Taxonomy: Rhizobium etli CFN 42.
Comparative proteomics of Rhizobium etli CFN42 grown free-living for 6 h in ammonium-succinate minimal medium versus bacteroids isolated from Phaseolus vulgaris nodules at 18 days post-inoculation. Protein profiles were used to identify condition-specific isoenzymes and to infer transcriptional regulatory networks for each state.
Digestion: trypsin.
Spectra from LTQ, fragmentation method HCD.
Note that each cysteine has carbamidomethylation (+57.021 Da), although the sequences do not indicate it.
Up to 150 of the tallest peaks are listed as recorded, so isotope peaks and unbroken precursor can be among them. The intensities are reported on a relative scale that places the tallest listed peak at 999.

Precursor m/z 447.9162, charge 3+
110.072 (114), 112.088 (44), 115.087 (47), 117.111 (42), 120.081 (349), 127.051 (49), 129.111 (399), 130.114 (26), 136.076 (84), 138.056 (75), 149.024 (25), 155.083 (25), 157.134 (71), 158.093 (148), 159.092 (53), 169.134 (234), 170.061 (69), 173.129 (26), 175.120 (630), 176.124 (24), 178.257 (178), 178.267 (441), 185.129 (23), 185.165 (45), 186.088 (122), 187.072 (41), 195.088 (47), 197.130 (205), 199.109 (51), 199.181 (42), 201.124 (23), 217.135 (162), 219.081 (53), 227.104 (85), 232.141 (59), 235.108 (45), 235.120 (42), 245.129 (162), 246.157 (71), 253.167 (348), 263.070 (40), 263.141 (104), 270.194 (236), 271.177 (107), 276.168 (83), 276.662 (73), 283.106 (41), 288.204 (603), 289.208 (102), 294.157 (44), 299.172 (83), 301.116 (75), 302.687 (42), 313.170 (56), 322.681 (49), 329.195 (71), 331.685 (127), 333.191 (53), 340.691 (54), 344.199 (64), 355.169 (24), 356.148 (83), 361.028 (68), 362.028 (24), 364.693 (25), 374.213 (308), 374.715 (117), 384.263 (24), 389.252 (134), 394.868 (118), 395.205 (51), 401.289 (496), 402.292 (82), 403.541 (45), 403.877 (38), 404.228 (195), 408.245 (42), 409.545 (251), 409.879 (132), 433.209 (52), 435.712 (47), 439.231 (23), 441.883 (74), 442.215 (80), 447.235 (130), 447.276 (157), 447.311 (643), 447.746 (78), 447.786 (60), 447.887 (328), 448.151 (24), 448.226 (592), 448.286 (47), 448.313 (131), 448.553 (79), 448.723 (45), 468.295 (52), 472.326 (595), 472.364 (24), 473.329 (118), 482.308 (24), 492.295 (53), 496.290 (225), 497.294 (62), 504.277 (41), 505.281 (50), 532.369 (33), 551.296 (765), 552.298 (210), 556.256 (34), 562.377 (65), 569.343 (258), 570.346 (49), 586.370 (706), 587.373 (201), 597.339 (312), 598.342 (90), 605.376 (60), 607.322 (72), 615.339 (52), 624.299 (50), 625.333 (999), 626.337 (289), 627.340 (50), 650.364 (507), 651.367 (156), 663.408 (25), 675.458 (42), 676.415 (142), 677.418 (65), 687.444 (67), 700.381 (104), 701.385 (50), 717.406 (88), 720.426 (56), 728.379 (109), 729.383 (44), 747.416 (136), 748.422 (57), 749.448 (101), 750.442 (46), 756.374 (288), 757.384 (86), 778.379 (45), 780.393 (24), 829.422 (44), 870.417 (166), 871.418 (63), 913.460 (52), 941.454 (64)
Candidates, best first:
1) LRPEEMNALLR (prob. 99%)
PTMs: none
Chemical formula: C57H100N18O17S
Error: +2.5 ppm
Explained intensity: 44%
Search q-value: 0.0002
Protein's organism: Rhizobium etli
Neutral mass: 1340.727 Da
Order not shown by the fragments: L1-R2, P3-E4
Annotation:
immonium R-NH3: 112.088
internal AL-CO: 157.134
y1-NH3+: 158.093
y1+: 175.120
y1+ 13C: 176.124
internal AL: 185.129
internal NA: 186.088
internal PE-CO: 199.109
internal PE: 227.104
b2-NH3+: 253.167
b2+: 270.194
y2-NH3+: 271.177
y2+: 288.204
y2+ 13C: 289.208
internal NAL: 299.172
b5++: 313.170
internal PEE: 356.148
y3-NH3+: 384.263
y3+: 401.289
y3+ 13C: 402.292
b7++: 435.712
a4+: 468.295
y4+: 472.326
y4+ 13C: 473.329
b4+: 496.290
b4+ 13C: 497.294
y5-NH3+: 569.343
y5-NH3+ 13C: 570.346
y5+: 586.370
y5+ 13C: 587.373
a5+: 597.339
a5+ 13C: 598.342
b5-H2O+: 607.322
b5+: 625.333
b5+ 13C: 626.337
b5+ 13C2: 627.340
y6-NH3+: 700.381
y6-NH3+ 13C: 701.385
y6+: 717.406
a6+: 728.379
a6+ 13C: 729.383
b6+: 756.374
b6+ 13C: 757.384
y7-NH3+: 829.422
b7+: 870.417
b7+ 13C: 871.418
a8+: 913.460
b8+: 941.454
Probably co-isolated: FPVFATGR (2+, m/z 447.75): y2+ 232.141, b2+ 245.129, y3+ 333.191, b3+ 344.199, y4+ 404.228, y5+ 551.296, y6+ 650.364, y7+ 747.416